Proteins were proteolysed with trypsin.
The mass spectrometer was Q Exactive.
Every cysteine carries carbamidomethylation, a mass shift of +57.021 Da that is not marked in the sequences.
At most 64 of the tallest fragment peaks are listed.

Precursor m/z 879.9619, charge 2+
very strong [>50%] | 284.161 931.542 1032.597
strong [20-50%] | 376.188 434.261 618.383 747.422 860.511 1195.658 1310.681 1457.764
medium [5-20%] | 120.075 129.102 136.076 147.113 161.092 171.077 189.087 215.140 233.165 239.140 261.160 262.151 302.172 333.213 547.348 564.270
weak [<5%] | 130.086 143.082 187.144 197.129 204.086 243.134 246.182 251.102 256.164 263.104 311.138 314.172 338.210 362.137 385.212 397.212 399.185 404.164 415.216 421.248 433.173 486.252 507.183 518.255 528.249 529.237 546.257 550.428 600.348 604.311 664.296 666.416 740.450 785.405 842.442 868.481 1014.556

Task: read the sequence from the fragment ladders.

A precursor at m/z 879.9619 with charge 2+ means a neutral mass of 1757.909 Da.

We read the y series from the C-terminus, starting from water plus a proton (19.018):
y1 147.113: +128.095 = K
y2 246.182: +99.069 = V
y3 333.213: +87.031 = S
y4 434.261: +101.048 = T
y5 547.348: +113.087 = L/I
y6 618.383: +71.035 = A
y7 747.422: +129.039 = E
y8 860.511: +113.089 = L/I
y9 931.542: +71.031 = A
y10 1032.597: +101.055 = T
y11 1195.658: +163.061 = Y
y12 1310.681: +115.023 = D
y13 1457.764: +147.083 = F
Gap from the last y ion to MH+: 301.15 = a gap (residues unknown)

b ions in order from the N-terminus, measured from a proton (1.007):
b2 189.087: +188.080 = a gap, perhaps G + M, or S + T
b3 302.172: +113.085 = L/I
b5 564.270: +262.098 = a gap, perhaps D + F, or M + M

From these steps alone: <gap 188.080>LFDYTALEALTSVK. L stands for leucine or isoleucine, which have the same mass.

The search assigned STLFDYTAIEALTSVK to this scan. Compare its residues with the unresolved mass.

188.080 = ST (calculated 188.080)
Its calculated mass is 1757.909 Da, and the precursor gives 1757.909.

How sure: confident, 99%
Assigned peaks:
129.102: y1-H2O+
130.086: y1-NH3+
136.076: imm Y
147.113: y1+
161.092: a2+
171.077: b2-H2O+
187.144: internal TL-CO
189.087: b2+
197.129: internal TL-H2O
215.140: internal TL
233.165: internal LF-CO
243.134: internal IE
246.182: y2+
261.160: internal LF
263.104: internal FD
284.161: b3-H2O+
302.172: b3+
314.172: internal AIE
333.213: y3+
376.188: internal LFD
415.216: internal TAIE
434.261: y4+
546.257: b5-H2O+
547.348: y5+
564.270: b5+
618.383: y6+
747.422: y7+
860.511: y8+
931.542: y9+
1032.597: y10+
1195.658: y11+
1310.681: y12+
1457.764: y13+